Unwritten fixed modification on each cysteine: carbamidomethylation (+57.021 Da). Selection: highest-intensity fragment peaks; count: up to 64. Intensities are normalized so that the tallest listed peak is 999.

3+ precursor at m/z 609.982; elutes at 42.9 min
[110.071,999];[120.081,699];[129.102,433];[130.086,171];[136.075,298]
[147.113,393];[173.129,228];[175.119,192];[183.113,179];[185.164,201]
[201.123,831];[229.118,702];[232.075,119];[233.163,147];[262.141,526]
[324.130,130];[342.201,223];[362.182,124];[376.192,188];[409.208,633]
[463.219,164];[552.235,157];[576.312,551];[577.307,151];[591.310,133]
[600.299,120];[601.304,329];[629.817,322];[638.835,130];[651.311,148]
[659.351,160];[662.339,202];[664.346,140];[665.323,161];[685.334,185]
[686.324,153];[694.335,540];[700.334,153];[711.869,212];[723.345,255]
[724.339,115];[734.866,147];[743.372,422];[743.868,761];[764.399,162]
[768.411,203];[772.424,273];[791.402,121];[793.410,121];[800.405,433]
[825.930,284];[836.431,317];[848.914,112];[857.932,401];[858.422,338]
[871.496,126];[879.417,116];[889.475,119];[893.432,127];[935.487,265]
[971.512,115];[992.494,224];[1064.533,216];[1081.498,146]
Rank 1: LDIVEGHEVLM[+15.9949]SLNSR
Chance of being right: 99%
Monoisotopic mass: 1826.9196 Da | Share of listed intensity explained: 58% | Backbone bonds with an ion: 13 of 15 | Measured neutral mass: 1826.924 Da
Annotation: 110.071 immonium H, 175.119 y1, 201.123 a2, 229.118 b2, 324.130 int EGH, 342.201 b3, 362.182 y6++, 376.192 y3, 576.312 y5, 601.304 y10++, 629.817 y11++, 659.351 y6-CH4SO, 662.339 y12-CH4SO++, 685.334 y12-H2O++, 694.335 y12++, 711.869 y13-CH4SO++, 723.345 y6, 734.866 y13-H2O++, 743.868 y13++, 764.399 b7, 768.411 y14-CH4SO++, 791.402 y14-H2O++, 800.405 y14++, 825.930 y15-CH4SO++, 836.431 y7, 848.914 y15-H2O++, 857.932 y15++, 871.496 y8-CH4SO, 893.432 b8, 935.487 y8, 992.494 b9, 1064.533 y9

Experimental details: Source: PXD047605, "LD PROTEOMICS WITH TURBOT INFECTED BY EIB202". Source species: Scophthalmus maximus. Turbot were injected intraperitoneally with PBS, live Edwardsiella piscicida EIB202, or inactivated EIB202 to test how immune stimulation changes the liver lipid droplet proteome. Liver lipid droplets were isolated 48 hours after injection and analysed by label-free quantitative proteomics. Recorded for this sample: material: liver lipid droplets; time: 48 hours post-injection; treatment: PBS injection (control). Digestion protease: trypsin. The instrument was Q Exactive HF, and the fragmentation method was HCD.